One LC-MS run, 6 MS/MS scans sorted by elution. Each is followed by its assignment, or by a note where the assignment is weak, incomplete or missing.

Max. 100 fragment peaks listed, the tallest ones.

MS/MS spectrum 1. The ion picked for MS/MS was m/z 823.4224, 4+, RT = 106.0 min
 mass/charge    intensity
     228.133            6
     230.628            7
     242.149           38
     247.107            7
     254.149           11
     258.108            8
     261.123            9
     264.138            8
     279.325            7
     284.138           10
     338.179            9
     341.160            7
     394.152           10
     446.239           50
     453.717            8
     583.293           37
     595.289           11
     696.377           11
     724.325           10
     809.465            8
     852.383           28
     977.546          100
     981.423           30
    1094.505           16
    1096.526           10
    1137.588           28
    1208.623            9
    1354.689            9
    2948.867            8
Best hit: ASLQELDLGDNKLGDQGIATLC[+57.0215]PALLHPSSR as its M+1 isotope [outside chance] or ASLQELDLGDN[+0.9840]KLGDQGIATLC[+57.0215]PALLHPSSR [outside chance] or ASLQ[+0.9840]ELDLGDNKLGDQGIATLC[+57.0215]PALLHPSSR [outside chance] or ASLQELDLGDNKLGDQ[+0.9840]GIATLC[+57.0215]PALLHPSSR [outside chance]
A deamidated peptide is hard to tell from a heavier isotope of the unmodified one.
Precursor neutral mass: 3289.660 Da (M+1 peak)
Peak labels for the leading candidate: 242.149 [int(LQ)]; 254.149 [b_3-H2O]; 258.108 [int(QE)]; 446.239 [y_4]; 583.293 [y_5]; 696.377 [y_6]; 809.465 [y_7]; 977.546 [y_9]; 1137.588 [y_10]

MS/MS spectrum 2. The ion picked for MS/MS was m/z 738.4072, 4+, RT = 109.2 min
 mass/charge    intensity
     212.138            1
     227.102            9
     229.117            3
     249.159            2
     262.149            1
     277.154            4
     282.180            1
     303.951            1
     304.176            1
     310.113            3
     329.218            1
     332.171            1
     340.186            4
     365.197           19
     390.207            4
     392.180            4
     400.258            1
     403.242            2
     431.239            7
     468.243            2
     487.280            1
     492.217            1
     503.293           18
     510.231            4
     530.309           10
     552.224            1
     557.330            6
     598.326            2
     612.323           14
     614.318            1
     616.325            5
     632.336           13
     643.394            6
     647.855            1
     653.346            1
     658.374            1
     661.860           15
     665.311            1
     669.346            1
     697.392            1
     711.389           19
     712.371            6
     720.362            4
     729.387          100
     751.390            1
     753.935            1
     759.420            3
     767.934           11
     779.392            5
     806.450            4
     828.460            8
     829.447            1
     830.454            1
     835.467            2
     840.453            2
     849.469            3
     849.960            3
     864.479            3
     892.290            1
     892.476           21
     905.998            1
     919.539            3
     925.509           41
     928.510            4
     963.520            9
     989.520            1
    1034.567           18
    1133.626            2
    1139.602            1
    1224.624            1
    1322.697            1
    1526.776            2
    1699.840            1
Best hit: KVTASEYLPPHVVIYIDVPVPEIQSR as its M+1 isotope [secure]
Modifications: none; Share of listed intensity explained: 83%; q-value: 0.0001; Precursor neutral mass: 2949.600 Da (M+1 peak); Residues the ladder does not order: K1-T3, P10-H11, S25-R26
Peak labels: 227.102 [int(PE)]; 229.117 [int(ID)]; 249.159 [int(YL-CO)]; 262.149 [y_2]; 277.154 [int(YL)]; 329.218 [b_3]; 332.171 [int(PPH)]; 340.186 [int(PEI)]; 365.197 [y_6^2+]; 390.207 [y_3]; 392.180 [int(YID)]; 400.258 [b_4]; 431.239 [int(PPHV)]; 468.243 [int(PEIQ)]; 487.280 [b_5]; 503.293 [y_4]; 530.309 [int(PPHVV)]; 598.326 [b_6-H2O]; 612.323 [b_11^2+]; 614.318 [y_5-H2O]; 616.325 [b_6]; 632.336 [y_5]; 643.394 [int(PPHVVI)]; 653.346 [b_12-NH3^2+]; 661.860 [b_12^2+]; 711.389 [b_13^2+]; 712.371 [y_6-NH3]; 729.387 [y_6]; 759.420 [b_14-NH3^2+]; 767.934 [b_14^2+]; 779.392 [b_7]; 828.460 [y_7]; 840.453 [b_15-H2O^2+]; 849.469 [b_15^2+]; 864.479 [a_8]; 892.476 [b_8]; 905.998 [b_16^2+]; 925.509 [y_8]; 963.520 [b_17^2+]; 989.520 [b_9]; 1139.602 [y_10]; 1322.697 [b_12]

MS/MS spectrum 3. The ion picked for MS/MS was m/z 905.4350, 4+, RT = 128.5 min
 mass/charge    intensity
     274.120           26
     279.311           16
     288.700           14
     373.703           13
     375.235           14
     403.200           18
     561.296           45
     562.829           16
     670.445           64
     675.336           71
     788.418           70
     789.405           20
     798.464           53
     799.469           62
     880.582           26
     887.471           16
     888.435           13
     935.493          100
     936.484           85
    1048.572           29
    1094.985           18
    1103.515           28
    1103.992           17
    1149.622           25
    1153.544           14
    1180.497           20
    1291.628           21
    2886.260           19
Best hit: VFPHPQDC[+57.0215]AQHLMN[+0.9840]GDTLSGVYTIFLNGELSR as its M+1 isotope [favoured] or VFPHPQDC[+57.0215]AQHLMNGDTLSGVYTIFLNGELSR as its M+2 isotope [outside chance]
A deamidated peptide is hard to tell from a heavier isotope of the unmodified one.
Precursor neutral mass: 3617.711 Da (M+1 peak)
Peak labels for the leading candidate: 375.235 [y_3]; 561.296 [y_5]; 675.336 [y_6]; 788.418 [y_7]; 935.493 [y_8]; 1048.572 [y_9]; 1094.985 [b_20-H2O^2+]; 1103.992 [b_20^2+]; 1149.622 [y_10]; 1180.497 [b_10]

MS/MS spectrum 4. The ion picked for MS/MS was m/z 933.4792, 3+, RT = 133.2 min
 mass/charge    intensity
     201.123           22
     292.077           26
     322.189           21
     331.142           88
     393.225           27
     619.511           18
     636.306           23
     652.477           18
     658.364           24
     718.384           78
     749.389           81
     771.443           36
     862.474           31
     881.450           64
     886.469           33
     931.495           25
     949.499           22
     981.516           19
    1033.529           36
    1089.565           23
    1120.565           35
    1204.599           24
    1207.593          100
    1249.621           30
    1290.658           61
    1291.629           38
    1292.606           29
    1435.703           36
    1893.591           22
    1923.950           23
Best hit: AHLEQGILSWNIDLSSFDLNQQLR as its M+1 isotope [secure]
Modifications: none; Share of listed intensity explained: 50%; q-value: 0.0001; Precursor neutral mass: 2797.416 Da (M+1 peak); Residues the ladder does not order: A1-L3, E4-G6, W10-N11, D13-L14, N20-R24
Peak labels: 201.123 [int(LS)]; 322.189 [b_3]; 636.306 [b_6]; 658.364 [y_5]; 749.389 [b_7]; 771.443 [y_6]; 862.474 [b_8]; 886.469 [y_7]; 931.495 [b_9-H2O]; 949.499 [b_9]; 1033.529 [y_8]; 1120.565 [y_9]; 1207.593 [y_10]; 1249.621 [b_11]; 1435.703 [y_12]

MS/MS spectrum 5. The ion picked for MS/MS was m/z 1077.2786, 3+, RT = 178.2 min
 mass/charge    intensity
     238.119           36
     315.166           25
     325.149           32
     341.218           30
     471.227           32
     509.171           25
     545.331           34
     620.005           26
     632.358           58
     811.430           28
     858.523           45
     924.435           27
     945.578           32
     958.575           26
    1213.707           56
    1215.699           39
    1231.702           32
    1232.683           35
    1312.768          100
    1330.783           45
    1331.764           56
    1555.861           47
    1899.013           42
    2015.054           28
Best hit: VAIGVVVGHIQASVPASSPIMEQVLLSLVEGK as its M+2 isotope [probable]
Modifications: none; Share of listed intensity explained: 57%; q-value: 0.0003; Precursor neutral mass: 3228.814 Da (M+2 peak); Residues the ladder does not order: V1-G4, V5-I10, Q11-S13, P15-S18, P19-V24, L28-K32
Peak labels: 315.166 [y_3-H2O]; 341.218 [b_4]; 471.227 [int(PIME)]; 545.331 [y_5]; 632.358 [y_6]; 858.523 [y_8]; 945.578 [b_10]; 1213.707 [b_13-H2O]; 1231.702 [b_13]; 1312.768 [b_14-H2O]; 1330.783 [b_14]; 1555.861 [y_14]

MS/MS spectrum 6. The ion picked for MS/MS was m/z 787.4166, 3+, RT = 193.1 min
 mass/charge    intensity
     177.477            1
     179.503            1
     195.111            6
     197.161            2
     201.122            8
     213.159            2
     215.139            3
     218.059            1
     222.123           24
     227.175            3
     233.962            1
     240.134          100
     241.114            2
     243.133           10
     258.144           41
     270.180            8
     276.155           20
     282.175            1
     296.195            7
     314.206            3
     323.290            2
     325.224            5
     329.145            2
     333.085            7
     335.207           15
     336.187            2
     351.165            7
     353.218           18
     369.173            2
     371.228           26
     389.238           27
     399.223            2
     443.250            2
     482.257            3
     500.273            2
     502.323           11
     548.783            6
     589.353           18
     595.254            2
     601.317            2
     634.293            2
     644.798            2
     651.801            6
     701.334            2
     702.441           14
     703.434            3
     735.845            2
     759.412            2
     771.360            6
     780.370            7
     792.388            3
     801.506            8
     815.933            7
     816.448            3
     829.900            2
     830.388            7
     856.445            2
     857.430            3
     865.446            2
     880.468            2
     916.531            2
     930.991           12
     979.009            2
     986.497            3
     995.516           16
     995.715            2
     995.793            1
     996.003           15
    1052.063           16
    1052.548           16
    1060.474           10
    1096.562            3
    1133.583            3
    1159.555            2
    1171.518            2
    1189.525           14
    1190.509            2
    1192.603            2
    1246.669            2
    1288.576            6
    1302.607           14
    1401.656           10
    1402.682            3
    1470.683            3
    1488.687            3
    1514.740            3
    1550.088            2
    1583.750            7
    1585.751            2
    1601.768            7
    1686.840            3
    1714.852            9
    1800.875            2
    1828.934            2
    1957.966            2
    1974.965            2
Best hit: EKIETELRDICNDVLSLLEK [secure]
Modifications: none; Mass error: -1.1 ppm; Share of listed intensity explained: 62%; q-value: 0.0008; Precursor neutral mass: 2359.228 Da; Residues the ladder does not order: E1-K2, R8-D9, C11-N12, E19-K20
Peak labels: 201.122 [int(LS)]; 213.159 [int(VL)]; 215.139 [int(IE-CO)]; 218.059 [int(CN)]; 227.175 [int(LL)]; 240.134 [b_2-H2O]; 241.114 [b_2-NH3]; 243.133 [int(IE)]; 258.144 [b_2]; 276.155 [y_2]; 296.195 [int(LSL-H2O)]; 314.206 [int(LSL)]; 329.145 [int(NDV)]; 333.085 [int(CND)]; 353.218 [b_3-H2O]; 371.228 [b_3]; 389.238 [y_3]; 443.250 [int(SLLE)]; 482.257 [b_4-H2O]; 500.273 [b_4]; 502.323 [y_4]; 548.783 [b_9-H2O^2+]; 589.353 [y_5]; 601.317 [b_5]; 702.441 [y_6]; 759.412 [y_13^2+]; 771.360 [b_13-H2O^2+]; 780.370 [b_13^2+]; 801.506 [y_7]; 815.933 [y_14^2+]; 829.900 [b_14^2+]; 880.468 [y_15^2+]; 916.531 [y_8]; 930.991 [y_16^2+]; 986.497 [b_17^2+]; 995.516 [y_17^2+]; 1052.063 [y_18^2+]; 1096.562 [b_9-H2O]; 1133.583 [y_10]; 1246.669 [y_11]

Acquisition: The sample was sourced from Felis catus. Resource study building a PeptideAtlas of the domestic cat proteome from immortalized feline cell lines, several tissues and serum using DDA proteomics. Tissues come from a single healthy cat, acquired as technical replicate runs; the aim is identification coverage, not comparison between groups. Tissue homogenized in 8 M urea, reduced (TCEP), alkylated (iodoacetamide), trypsin digested, C18 cleaned; nanoLC DDA on Q Exactive HF, mostly 4 h gradients, three replicate runs per tissue. Experimental condition: material: brain tissue; health: healthy. The protease here was trypsin. Instrument and fragmentation method: Q Exactive HF, HCD.